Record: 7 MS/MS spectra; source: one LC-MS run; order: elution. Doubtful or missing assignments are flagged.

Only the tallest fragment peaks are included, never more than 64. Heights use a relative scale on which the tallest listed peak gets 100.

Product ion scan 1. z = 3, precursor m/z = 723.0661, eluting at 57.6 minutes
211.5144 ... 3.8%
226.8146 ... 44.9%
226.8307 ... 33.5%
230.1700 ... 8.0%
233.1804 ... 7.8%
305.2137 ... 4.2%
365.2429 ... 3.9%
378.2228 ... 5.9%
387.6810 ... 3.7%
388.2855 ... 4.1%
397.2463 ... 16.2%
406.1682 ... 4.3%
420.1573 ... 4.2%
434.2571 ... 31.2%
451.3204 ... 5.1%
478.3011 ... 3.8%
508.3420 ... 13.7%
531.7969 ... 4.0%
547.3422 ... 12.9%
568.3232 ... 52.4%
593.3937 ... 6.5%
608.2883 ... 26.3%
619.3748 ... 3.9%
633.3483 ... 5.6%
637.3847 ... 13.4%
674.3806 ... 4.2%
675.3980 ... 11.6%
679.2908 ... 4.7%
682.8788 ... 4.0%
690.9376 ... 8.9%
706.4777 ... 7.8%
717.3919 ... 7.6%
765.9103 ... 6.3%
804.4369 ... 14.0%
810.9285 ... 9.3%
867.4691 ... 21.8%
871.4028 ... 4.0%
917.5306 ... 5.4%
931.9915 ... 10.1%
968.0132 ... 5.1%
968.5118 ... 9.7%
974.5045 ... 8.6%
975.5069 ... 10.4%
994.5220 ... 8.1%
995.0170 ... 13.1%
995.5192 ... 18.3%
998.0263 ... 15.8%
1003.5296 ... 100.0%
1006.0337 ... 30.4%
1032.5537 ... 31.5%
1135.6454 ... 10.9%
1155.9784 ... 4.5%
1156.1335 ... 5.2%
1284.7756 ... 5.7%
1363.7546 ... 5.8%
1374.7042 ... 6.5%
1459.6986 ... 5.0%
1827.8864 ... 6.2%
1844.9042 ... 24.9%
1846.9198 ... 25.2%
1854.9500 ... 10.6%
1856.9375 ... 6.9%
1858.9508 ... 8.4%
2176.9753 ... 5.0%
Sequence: (+304.21)-EIQEIDLNDREGK(+304.21)
Est. probability: 0.99
Alternative assignments: none in contention
Monoisotopic mass: 2166.1778 Da | Intensity explained: 34% | Bonds covered: 10 of 12 | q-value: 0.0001 | Protein: Uncharacterized protein (Bd1184, Q6MNQ6) | Residues: 164-176 | Taxon: Bdellovibrio bacteriovorus | Observed mass: 2166.176 Da
Explained peaks: [(305.2137, "cleaved tag"), (397.2463, "y4++"), (434.2571, "b1"), (451.3204, "y1"), (508.3420, "y2"), (547.3422, "b2"), (568.3232, "y7++"), (619.3748, "y3-H2O"), (637.3847, "y3"), (675.3980, "b3"), (717.3919, "prec-NH3+++"), (765.9103, "b10++"), (804.4369, "b4"), (810.9285, "y11++"), (867.4691, "y12++"), (917.5306, "b5"), (1032.5537, "b6"), (1135.6454, "y7"), (1363.7546, "y9"), (1374.7042, "b9")]

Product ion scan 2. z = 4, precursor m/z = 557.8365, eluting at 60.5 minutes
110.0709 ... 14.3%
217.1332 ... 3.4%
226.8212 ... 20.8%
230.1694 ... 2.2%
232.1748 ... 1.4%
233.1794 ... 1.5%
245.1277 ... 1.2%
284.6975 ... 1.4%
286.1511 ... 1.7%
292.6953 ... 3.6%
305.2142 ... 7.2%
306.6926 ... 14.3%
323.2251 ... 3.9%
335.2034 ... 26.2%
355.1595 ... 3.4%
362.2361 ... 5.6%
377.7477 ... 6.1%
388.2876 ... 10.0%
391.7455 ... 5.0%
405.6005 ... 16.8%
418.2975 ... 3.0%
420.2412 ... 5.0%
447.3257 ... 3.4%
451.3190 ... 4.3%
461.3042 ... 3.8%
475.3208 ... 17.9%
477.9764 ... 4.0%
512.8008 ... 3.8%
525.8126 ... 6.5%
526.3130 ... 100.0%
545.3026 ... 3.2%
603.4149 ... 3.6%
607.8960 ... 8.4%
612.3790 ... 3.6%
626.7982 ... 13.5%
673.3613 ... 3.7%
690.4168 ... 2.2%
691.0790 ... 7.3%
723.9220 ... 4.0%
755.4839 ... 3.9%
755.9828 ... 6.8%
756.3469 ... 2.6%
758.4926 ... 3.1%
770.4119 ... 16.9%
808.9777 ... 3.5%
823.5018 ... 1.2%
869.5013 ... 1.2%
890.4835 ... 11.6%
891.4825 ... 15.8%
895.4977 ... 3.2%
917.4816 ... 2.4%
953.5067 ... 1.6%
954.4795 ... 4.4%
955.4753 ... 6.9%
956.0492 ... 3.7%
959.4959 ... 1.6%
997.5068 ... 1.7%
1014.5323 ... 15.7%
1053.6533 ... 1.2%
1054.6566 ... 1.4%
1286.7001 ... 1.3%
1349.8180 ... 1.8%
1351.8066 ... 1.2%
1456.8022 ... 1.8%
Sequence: (+304.21)-GIHGLK(+304.21)PFPQEIQR
Est. probability: 0.99
Alternative assignments: none in contention
Monoisotopic mass: 2227.3087 Da | Intensity explained: 39% | Bonds covered: 10 of 13 | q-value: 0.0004 | Protein: Siderophore-mediated iron transport protein (B9G79_04930, A0A1Z3ND66) | Residues: 195-208 | Taxon: Bdellovibrio bacteriovorus | Observed mass: 2227.317 Da
Explained peaks: [(110.0709, "imm H"), (286.1511, "y2-NH3"), (305.2142, "cleaved tag"), (306.6926, "b3++"), (335.2034, "b4++"), (355.1595, "internal PQE"), (362.2361, "b1"), (391.7455, "b5++"), (405.6005, "b6+++"), (447.3257, "a2"), (475.3208, "b2"), (545.3026, "y4"), (603.4149, "internal GLK(+304.21)"), (607.8960, "b6++"), (612.3790, "b3"), (673.3613, "y5"), (723.9220, "y9++"), (770.4119, "y6"), (808.9777, "y11++"), (917.4816, "y7"), (997.5068, "y8-NH3"), (1014.5323, "y8")]

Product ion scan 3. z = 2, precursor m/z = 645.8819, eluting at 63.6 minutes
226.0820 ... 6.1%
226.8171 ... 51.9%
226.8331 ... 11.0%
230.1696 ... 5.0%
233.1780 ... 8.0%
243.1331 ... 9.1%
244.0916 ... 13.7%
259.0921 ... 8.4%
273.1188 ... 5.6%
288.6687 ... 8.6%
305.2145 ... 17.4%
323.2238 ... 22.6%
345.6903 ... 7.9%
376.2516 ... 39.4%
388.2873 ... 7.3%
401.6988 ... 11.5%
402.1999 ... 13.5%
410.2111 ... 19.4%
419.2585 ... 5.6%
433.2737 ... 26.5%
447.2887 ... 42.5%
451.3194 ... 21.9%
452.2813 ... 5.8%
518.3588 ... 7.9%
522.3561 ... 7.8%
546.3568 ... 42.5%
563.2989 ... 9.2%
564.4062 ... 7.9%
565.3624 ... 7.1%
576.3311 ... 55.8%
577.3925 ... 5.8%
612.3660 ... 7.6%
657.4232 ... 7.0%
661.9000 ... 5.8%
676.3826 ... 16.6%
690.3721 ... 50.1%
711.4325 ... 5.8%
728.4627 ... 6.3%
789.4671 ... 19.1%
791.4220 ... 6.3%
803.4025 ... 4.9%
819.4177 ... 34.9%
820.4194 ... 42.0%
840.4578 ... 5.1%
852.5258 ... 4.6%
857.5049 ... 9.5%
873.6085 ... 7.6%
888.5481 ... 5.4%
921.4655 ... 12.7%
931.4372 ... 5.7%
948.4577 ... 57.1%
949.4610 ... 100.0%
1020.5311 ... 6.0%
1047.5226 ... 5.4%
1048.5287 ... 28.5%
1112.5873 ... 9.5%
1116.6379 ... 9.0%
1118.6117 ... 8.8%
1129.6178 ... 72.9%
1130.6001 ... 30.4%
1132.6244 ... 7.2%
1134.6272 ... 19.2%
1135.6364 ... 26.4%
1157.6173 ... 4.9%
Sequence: (+304.21)-EEIIVIDR
Est. probability: 0.90
Alternative assignments: none in contention
Monoisotopic mass: 1289.7516 Da | Intensity explained: 9% | Bonds covered: 6 of 7 | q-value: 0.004 | Protein: Uncharacterized protein (Bd2778, Q6MJJ9) | Residues: 106-113 | Taxon: Bdellovibrio bacteriovorus | Observed mass: 1289.749 Da
Explained peaks: [(273.1188, "y2-NH3"), (305.2145, "cleaved tag"), (563.2989, "b2"), (676.3826, "b3"), (711.4325, "y6-NH3"), (728.4627, "y6"), (789.4671, "b4"), (857.5049, "y7"), (888.5481, "b5"), (1116.6379, "b7")]

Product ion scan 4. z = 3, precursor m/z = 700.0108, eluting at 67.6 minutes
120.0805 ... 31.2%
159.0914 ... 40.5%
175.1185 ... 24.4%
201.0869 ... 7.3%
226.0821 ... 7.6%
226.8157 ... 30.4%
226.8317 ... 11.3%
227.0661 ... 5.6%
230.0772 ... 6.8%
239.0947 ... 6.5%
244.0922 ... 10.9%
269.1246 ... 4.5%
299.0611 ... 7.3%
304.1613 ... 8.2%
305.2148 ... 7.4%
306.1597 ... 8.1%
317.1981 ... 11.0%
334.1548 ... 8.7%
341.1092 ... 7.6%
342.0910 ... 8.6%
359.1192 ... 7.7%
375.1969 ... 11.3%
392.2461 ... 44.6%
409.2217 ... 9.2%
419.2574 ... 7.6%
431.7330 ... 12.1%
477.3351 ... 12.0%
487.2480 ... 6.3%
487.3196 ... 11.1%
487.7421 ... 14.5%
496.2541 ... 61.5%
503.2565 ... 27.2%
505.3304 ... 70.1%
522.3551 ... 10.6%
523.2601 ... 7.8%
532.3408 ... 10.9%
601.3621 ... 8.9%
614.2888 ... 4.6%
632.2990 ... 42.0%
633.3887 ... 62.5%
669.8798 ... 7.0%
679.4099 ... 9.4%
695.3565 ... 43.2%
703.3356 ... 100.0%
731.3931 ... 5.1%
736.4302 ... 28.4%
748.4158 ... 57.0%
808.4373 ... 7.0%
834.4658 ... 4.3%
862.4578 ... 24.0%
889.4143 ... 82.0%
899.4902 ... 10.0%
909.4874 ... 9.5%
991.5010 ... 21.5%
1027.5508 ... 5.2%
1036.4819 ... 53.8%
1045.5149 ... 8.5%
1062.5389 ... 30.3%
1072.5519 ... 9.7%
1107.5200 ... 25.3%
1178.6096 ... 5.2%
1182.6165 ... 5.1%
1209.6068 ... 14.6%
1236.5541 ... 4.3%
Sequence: (+304.21)-SIQDNEAFWAEQAER
Est. probability: 0.99
Alternative assignments: none in contention
Monoisotopic mass: 2097.0088 Da | Intensity explained: 70% | Bonds covered: 14 of 14 | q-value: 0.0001 | Protein: Acetyl-coenzyme A synthetase (acsA, Q6MNF1) | Residues: 30-44 | Taxon: Bdellovibrio bacteriovorus | Observed mass: 2097.011 Da
Explained peaks: [(120.0805, "imm F"), (159.0914, "imm W"), (175.1185, "y1"), (201.0869, "internal EA"), (230.0772, "internal DN"), (244.0922, "internal QD"), (304.1613, "y2"), (305.2148, "cleaved tag"), (306.1597, "internal FW-CO"), (334.1548, "internal FW"), (341.1092, "internal DNE-H2O"), (359.1192, "internal DNE"), (375.1969, "y3"), (392.2461, "b1"), (477.3351, "a2"), (487.3196, "b2-H2O"), (503.2565, "y4"), (505.3304, "b2"), (614.2888, "y5-H2O"), (632.2990, "y5"), (633.3887, "b3"), (703.3356, "y6"), (731.3931, "b4-NH3"), (748.4158, "b4"), (834.4658, "a5"), (862.4578, "b5"), (889.4143, "y7"), (991.5010, "b6"), (1036.4819, "y8"), (1045.5149, "b7-NH3"), (1062.5389, "b7"), (1107.5200, "y9"), (1209.6068, "b8"), (1236.5541, "y10")]

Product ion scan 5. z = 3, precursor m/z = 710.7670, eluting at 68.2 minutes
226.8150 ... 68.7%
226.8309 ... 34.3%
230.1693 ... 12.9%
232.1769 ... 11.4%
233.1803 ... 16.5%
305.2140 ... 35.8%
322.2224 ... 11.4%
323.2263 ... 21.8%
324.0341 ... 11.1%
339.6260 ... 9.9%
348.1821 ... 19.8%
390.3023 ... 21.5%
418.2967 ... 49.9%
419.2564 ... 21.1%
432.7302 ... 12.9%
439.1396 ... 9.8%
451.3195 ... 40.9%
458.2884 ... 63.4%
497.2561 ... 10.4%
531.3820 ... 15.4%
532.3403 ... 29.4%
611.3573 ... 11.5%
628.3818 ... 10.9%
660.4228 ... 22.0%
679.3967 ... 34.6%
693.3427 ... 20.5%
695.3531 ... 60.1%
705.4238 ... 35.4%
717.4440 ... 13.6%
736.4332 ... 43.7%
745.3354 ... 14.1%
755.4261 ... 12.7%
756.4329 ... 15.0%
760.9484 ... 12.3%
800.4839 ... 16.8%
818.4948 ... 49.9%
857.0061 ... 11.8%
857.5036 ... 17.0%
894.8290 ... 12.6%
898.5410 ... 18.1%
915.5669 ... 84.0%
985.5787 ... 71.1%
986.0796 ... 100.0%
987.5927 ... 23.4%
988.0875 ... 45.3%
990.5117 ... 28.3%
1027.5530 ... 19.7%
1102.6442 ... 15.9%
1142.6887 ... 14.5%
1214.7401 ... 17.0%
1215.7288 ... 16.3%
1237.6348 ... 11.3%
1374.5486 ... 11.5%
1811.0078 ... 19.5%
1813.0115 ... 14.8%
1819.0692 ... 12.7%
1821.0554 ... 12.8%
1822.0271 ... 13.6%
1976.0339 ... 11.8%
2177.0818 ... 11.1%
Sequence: (+304.21)-ILEGTVANLPPK(+304.21)GGR
Est. probability: 0.99
Alternative assignments: none in contention
Monoisotopic mass: 2129.2818 Da | Intensity explained: 31% | Bonds covered: 8 of 14 | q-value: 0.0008 | Protein: ATP-dependent Clp protease ATP-binding subunit ClpX (clpX, Q6MH12) | Residues: 214-228 | Taxon: Bdellovibrio bacteriovorus | Observed mass: 2129.279 Da
Explained peaks: [(305.2140, "cleaved tag"), (390.3023, "a1"), (418.2967, "b1"), (458.2884, "y6++"), (531.3820, "b2"), (660.4228, "b3"), (717.4440, "b4"), (800.4839, "b5-H2O"), (818.4948, "b5"), (857.0061, "y14++"), (857.5036, "y14++ 13C"), (898.5410, "y6-NH3"), (915.5669, "y6"), (1102.6442, "b8"), (1142.6887, "y8"), (1215.7288, "b9")]

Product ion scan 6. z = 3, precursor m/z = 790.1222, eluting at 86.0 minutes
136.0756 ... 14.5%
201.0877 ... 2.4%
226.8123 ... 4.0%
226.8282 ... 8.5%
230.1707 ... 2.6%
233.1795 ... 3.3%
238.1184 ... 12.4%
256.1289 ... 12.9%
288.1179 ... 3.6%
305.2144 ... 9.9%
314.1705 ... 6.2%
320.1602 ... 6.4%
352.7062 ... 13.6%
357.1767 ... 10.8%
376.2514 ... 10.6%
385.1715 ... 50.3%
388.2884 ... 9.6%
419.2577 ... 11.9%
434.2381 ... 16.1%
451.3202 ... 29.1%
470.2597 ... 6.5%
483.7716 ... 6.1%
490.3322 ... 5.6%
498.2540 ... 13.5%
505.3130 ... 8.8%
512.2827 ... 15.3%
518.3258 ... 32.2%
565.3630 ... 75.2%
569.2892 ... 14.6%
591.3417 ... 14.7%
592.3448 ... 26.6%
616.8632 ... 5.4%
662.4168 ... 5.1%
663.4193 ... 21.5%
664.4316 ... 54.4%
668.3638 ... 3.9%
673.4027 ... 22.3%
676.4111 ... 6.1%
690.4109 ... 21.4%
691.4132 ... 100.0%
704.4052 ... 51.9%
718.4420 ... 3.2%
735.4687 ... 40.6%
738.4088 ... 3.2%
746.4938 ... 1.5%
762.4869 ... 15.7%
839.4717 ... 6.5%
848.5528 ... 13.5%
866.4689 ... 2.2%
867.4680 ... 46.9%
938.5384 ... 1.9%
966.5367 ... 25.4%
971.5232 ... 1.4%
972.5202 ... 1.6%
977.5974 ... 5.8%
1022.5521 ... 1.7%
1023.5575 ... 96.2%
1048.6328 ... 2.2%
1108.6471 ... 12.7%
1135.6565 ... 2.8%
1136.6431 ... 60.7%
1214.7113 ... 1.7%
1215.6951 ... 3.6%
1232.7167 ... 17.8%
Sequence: (+304.21)-NVWYVGIPSAELAVNK(+304.21)
Est. probability: 0.50
Alternative assignments: (+304.21)-NVWYVGLPSAELAVNK(+304.21) [0.50]
Observed mass: 2367.345 Da
Explained peaks (best match): [(136.0756, "imm Y"), (201.0877, "internal AE"), (238.1184, "internal PSA-H2O"), (256.1289, "internal PSA"), (288.1179, "internal SAE"), (305.2144, "cleaved tag"), (314.1705, "internal AEL"), (320.1602, "internal YVG"), (385.1715, "internal PSAE"), (419.2577, "b1"), (451.3202, "y1"), (490.3322, "a2"), (498.2540, "internal PSAEL"), (518.3258, "b2"), (565.3630, "y2"), (569.2892, "internal PSAELA"), (616.8632, "y9++"), (664.4316, "y3"), (673.4027, "y10++"), (676.4111, "a3"), (704.4052, "b3"), (718.4420, "y4-NH3"), (735.4687, "y4"), (839.4717, "a4"), (848.5528, "y5"), (867.4680, "b4"), (938.5384, "a5"), (966.5367, "b5"), (977.5974, "y6"), (1023.5575, "b6"), (1048.6328, "y7"), (1108.6471, "a7"), (1135.6565, "y8"), (1136.6431, "b7"), (1214.7113, "y9-H2O"), (1215.6951, "b8-H2O"), (1232.7167, "y9")]

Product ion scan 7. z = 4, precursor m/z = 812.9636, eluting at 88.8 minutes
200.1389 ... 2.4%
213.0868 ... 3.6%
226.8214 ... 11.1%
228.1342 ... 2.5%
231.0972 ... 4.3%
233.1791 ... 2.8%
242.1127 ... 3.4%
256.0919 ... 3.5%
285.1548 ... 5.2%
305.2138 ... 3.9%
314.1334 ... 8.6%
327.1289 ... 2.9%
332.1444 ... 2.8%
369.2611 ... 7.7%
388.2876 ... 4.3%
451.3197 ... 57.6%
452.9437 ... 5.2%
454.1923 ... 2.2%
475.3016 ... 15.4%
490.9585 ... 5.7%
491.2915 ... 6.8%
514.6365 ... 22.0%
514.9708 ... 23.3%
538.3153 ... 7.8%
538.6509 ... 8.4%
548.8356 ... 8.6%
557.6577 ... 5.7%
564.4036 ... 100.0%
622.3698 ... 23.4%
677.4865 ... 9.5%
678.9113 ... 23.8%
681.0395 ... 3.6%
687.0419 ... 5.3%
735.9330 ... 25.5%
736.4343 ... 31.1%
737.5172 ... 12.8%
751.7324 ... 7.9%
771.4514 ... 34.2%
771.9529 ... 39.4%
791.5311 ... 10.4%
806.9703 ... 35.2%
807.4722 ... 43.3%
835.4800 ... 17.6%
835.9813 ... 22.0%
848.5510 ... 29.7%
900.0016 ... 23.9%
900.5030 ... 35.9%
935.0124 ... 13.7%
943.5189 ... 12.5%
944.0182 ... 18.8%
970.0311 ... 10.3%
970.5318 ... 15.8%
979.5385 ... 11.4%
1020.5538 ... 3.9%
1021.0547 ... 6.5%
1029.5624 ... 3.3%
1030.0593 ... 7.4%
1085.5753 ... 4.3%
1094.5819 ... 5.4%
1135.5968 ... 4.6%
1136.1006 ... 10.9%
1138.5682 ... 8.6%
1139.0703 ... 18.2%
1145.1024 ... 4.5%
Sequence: (+304.21)-K(+304.21)PDFFLNAAGESATETIGNIIK(+304.21)
Est. probability: 0.99
Alternative assignments: none in contention
Monoisotopic mass: 3247.8274 Da | Intensity explained: 81% | Bonds covered: 17 of 21 | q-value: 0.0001 | Protein: Capsular polysaccharide synthesis enzyme Cap5G (capG, Q6MME0) | Residues: 57-78 | Taxon: Bdellovibrio bacteriovorus | Observed mass: 3247.825 Da
Explained peaks: [(200.1389, "internal LN-CO"), (213.0868, "internal PD"), (228.1342, "internal LN"), (231.0972, "internal TE"), (285.1548, "internal IGN"), (305.2138, "cleaved tag"), (314.1334, "internal TET-H2O"), (332.1444, "internal TET"), (369.2611, "b1++"), (451.3197, "y1"), (475.3016, "b3++"), (548.8356, "b4++"), (564.4036, "y2"), (622.3698, "b5++"), (677.4865, "y3"), (678.9113, "b6++"), (735.9330, "b7++"), (736.4343, "b7++ 13C"), (737.5172, "b1"), (771.4514, "b8++"), (771.9529, "b8++ 13C"), (791.5311, "y4"), (806.9703, "b9++"), (807.4722, "b9++ 13C"), (835.4800, "b10++"), (835.9813, "b10++ 13C"), (848.5510, "y5"), (900.0016, "b11++"), (900.5030, "b11++ 13C"), (935.0124, "b12-NH3++"), (943.5189, "b12++"), (944.0182, "b12++ 13C"), (970.0311, "b13-H2O++"), (970.5318, "b13-NH3++"), (1020.5538, "b14-H2O++"), (1021.0547, "b14-NH3++"), (1029.5624, "b14++"), (1030.0593, "b14++ 13C"), (1085.5753, "b15-NH3++"), (1135.5968, "b16-H2O++"), (1136.1006, "b16-NH3++")]

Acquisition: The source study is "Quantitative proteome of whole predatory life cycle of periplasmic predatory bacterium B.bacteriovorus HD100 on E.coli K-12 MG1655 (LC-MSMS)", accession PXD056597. Taxonomy: Bdellovibrio bacteriovorus HD100. Sample details: strain: HD100 and K-12 MG1655; material: cell pellet; genotype: wild type; medium: Ca/HEPES buffer. Proteolysis: trypsin. The instrument was Orbitrap Fusion Lumos.